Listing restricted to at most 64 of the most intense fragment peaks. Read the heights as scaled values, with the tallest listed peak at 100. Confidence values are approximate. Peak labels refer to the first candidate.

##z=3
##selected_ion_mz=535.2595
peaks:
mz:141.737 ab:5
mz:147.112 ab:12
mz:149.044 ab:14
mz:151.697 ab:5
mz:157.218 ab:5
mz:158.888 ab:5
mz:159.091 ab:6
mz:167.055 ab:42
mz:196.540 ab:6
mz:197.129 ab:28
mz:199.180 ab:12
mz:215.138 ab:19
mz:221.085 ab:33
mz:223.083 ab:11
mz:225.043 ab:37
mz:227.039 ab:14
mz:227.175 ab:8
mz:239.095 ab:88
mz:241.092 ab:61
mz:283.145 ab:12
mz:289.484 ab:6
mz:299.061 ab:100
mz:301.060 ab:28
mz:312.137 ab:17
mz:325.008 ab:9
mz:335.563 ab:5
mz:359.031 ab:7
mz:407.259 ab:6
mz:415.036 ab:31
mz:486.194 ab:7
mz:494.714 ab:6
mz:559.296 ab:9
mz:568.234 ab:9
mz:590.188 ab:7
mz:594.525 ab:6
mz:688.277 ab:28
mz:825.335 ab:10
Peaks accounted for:
688.277 → y5
215.138 → a2
147.112 → y1
825.335 → y6
568.234 → y8^2+
486.194 → y7-NH3^2+
Proposed sequence: EILLFYHSMC(cam)YK (0.90)
Theoretical neutral mass: 1602.7575 Da | Mass error: -0.5 ppm | Explained intensity: 12% | Backbone bonds with an ion: 4 of 11 | Source protein: Acetyl-CoA carboxylase (pod-2, H2L0M0) | Location: 1035-1046 | Taxon: Caenorhabditis elegans | Observed mass: 1602.757 Da

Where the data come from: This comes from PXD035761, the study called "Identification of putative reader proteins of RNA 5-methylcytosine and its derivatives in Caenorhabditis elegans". Sample from Caenorhabditis elegans. Recorded for this sample: material: whole worm lysate, RNA bait pulldown; time: gravid adult; medium: NGM plates with E. coli HB101. Proteins were proteolysed with trypsin. Acquired on Q Exactive. Peaks come from MaxQuant's processed lists, in which most multiply charged fragments are given as 1+.